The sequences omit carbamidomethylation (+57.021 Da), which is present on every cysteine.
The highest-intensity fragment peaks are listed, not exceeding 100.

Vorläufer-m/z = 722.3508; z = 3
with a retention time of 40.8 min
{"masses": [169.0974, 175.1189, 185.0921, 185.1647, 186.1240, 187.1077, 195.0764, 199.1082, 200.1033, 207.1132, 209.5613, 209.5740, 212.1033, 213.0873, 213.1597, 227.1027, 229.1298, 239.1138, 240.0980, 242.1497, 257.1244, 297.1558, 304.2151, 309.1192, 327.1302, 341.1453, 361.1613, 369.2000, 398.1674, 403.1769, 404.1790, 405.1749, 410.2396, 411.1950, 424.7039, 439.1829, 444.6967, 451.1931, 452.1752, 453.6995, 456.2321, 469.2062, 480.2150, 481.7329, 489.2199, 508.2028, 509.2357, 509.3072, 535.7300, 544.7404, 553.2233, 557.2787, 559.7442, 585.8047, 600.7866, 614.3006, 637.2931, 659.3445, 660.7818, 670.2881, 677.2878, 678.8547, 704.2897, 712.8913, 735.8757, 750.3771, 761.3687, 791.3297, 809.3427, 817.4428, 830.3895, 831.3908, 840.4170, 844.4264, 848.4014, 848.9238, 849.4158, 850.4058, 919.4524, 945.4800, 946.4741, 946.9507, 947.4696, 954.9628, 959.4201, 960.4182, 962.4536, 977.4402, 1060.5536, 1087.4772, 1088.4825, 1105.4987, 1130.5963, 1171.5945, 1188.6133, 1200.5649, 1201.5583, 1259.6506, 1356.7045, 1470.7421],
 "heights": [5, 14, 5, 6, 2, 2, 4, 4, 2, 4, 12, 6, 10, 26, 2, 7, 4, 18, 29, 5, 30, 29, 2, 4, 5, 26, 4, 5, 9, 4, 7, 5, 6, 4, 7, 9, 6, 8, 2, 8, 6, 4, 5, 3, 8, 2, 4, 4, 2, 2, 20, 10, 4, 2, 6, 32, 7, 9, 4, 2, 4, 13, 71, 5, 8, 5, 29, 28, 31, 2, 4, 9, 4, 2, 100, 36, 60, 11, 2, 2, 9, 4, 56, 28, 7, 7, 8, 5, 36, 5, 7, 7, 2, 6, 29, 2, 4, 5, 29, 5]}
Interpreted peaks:
848.4014  y8
947.4696  y9
848.9238  y16++
1060.5536  y10
614.3006  y6
809.3427  b7
257.1244  b2
240.0980  b2-NH3
1356.7045  y13
297.1558  int. PAQ
761.3687  y7
1188.6133  y11
791.3297  b7-H2O
954.9628  y18++
213.0873  int. PD
341.1453  int. QPD
553.2233  int. PDPEN
239.1138  b2-H2O
175.1189  y1
678.8547  y13++
212.1033  int. NP
557.2787  y5
439.1829  int. PDPE
451.1931  b4-H2O
735.8757  y14++
424.7039  y8++
637.2931  int. PENPAQ
227.1027  int. PE
1088.4825  b10-H2O isotope
960.4182  b9-H2O isotope
959.4201  b9-H2O
1105.4987  b10
456.2321  y4
410.2396  int. PAQL
185.1647  int. LV-CO
1171.5945  y11-NH3
1087.4772  b10-H2O
242.1497  int. QL
1470.7421  y14
185.0921  int. PD-CO
369.2000  y3
977.4402  b9
169.0974  int. PA
1259.6506  y12
840.4170  y16-NH3++
1201.5583  b11-NH3
830.3895  y8-H2O
509.2357  int. PENPA
469.2062  b4
229.1298  a2
677.2878  b6-H2O
199.1082  int. PE-CO
509.3072  int. PAQLV
187.1077  int. VS
200.1033  int. AQ
1200.5649  b11-H2O
585.8047  y11-H2O++
452.1752  b4-NH3
213.1597  int. LV
Top candidate: QQPDPENPAQLVSFGTSGHR
P(correct): 99%
Backbone bonds with an ion: 15 of 19; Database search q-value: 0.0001; Species: Synechocystis sp.; Precursor neutral mass: 2164.031 Da; Order taken from the database: P3-D4, P5-E6, G18-H19

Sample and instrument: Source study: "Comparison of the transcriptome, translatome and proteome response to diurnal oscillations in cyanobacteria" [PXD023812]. Sampled organism(s): Synechocystis sp. PCC 6803 substr. GT-I. Sample details: strain: PCC 6803 substrain GT-I; material: cells; medium: BG-11; setting: turbidostat photobioreactor, artificial day-night light regime, 7% CO2. The protein sample was treated with trypsin for digestion. The measurements used Q Exactive HF as the mass spectrometer and HCD for fragmentation.